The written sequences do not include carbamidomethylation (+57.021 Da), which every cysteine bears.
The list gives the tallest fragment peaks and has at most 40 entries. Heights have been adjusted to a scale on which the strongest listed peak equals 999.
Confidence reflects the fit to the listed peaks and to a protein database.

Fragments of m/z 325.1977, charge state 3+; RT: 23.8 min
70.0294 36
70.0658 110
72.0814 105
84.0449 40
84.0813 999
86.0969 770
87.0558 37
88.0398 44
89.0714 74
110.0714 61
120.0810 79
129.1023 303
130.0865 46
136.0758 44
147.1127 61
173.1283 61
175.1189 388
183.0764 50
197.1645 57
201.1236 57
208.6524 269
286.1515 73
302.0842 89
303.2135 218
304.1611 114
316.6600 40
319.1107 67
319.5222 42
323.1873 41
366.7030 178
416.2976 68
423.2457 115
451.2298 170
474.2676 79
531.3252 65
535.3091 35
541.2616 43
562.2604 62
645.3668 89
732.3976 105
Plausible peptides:
1. KLSNDLKR (99%)
Molecular formula: C41H76N14O13
Intensity explained: 67%
Protein's organism: Mus musculus
Observed mass: 972.571 Da
Residues whose order the peaks leave open: none
Fragment assignments: 175.12: y1 | 303.21: y2 | 416.30: y3 | 208.65: y3++ | 531.33: y4 | 645.37: y5 | 323.19: y5++ | 732.40: y6 | 366.70: y6++ | 423.25: y7++ | 541.26: b5-NH3 | 319.52: precursor-NH3+++ | 173.13: int LS-CO | 201.12: int LS | 84.08: immonium K-NH3 | 86.10: immonium L/I | 87.06: immonium N | 88.04: immonium D

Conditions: Species sampled: Mus musculus. Sample details: strain: Pkd1 flox/flox; Pax8rtTA; TetOCre; material: primary kidney cell culture; extract: anti-Anks3 immunoprecipitate, 75 kDa gel band. Proteolysis: trypsin. Note that the instrument was Q Exactive Plus.